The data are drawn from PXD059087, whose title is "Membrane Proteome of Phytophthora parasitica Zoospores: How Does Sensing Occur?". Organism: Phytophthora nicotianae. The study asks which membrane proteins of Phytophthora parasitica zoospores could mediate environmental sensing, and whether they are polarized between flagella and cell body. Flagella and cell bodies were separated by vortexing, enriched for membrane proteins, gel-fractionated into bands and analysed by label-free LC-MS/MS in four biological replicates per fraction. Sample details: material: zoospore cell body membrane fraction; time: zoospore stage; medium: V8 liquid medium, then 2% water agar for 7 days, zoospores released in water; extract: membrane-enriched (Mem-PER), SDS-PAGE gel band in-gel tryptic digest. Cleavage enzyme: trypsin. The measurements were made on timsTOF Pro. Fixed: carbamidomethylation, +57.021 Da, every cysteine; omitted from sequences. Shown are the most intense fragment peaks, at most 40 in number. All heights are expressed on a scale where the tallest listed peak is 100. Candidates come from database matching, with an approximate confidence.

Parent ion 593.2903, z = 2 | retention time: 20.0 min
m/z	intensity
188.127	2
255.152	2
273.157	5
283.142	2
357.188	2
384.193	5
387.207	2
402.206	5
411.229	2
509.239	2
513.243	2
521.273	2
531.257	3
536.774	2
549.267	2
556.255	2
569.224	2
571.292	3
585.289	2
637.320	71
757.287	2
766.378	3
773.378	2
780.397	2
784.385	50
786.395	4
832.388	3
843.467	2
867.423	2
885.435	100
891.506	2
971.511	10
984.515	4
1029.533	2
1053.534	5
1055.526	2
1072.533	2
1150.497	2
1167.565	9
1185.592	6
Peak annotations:
885.44 y7
637.32 y5
784.39 y6
384.19 b5-18
1053.53 y9-18
402.21 b5
984.52 y8
531.26 b6-18
766.38 y6-18
521.27 a6
867.42 y7-18
411.23 y3
549.27 b6
283.14 b4-18
Proposed peptide: GGSVTFPEYTK
Confidence: 0.99
Chemical formula: C54H80N12O18; Theoretical neutral mass: 1184.5714 Da; Precursor error: -4.5 ppm; Share of listed intensity explained: 77%; Cleavages seen: 5 of 10; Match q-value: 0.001; Measured neutral mass: 1184.566 Da; Order not shown by the fragments: G1-S3, P7-E8, Y9-K11